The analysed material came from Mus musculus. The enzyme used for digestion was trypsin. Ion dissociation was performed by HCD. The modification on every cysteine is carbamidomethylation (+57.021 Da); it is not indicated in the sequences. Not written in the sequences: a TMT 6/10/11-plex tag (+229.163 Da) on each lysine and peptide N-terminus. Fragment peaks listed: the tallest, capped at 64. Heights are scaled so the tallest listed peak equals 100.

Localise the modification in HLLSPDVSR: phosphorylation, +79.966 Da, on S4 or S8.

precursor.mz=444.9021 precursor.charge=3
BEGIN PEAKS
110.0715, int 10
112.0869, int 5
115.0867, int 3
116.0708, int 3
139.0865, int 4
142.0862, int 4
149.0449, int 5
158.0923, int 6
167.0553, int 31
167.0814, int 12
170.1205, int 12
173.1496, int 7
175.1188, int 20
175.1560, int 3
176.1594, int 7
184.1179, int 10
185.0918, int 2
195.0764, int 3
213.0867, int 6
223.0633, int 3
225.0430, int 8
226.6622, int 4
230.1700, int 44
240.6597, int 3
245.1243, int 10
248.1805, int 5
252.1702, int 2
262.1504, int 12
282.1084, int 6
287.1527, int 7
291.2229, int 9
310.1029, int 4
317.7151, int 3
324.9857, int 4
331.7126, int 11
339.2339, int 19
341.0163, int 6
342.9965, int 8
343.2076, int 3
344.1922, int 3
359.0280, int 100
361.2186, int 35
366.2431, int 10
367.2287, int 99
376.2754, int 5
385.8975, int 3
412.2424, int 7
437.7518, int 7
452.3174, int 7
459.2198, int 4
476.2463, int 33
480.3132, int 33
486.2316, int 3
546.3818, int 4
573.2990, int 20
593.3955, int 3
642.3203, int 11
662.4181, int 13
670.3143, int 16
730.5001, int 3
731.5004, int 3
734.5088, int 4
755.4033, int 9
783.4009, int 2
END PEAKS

The peptide is HLLS[+79.9663]PDVSR, with the modification on S4. There is a fit between y3 at 361.2186, y4 at 476.2463 and y5 at 573.2990 and S4, and none between y3 at 361.2186, y4 at 476.2463 and y5 at 573.2990 and S8.

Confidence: 99%
Assignments:
110.0715 → H immonium
112.0869 → R-NH3 immonium
158.0923 → y1-NH3
175.1188 → y1
184.1179 → b1^2
185.0918 → internal PD-CO
213.0867 → internal PD
230.1700 → tag ion
240.6597 → b2^2
245.1243 → y2-NH3
262.1504 → y2
287.1527 → y5^2
331.7126 → b4-H3PO4^2
339.2339 → a1
343.2076 → y3-H2O
344.1922 → y3-NH3
361.2186 → y3
367.2287 → b1
412.2424 → parent-H3PO4^3
437.7518 → b6-H3PO4^2
452.3174 → a2
459.2198 → y4-NH3
476.2463 → y4
480.3132 → b2
573.2990 → y5
593.3955 → b3
642.3203 → y6-H3PO4
662.4181 → b4-H3PO4
755.4033 → y7-H3PO4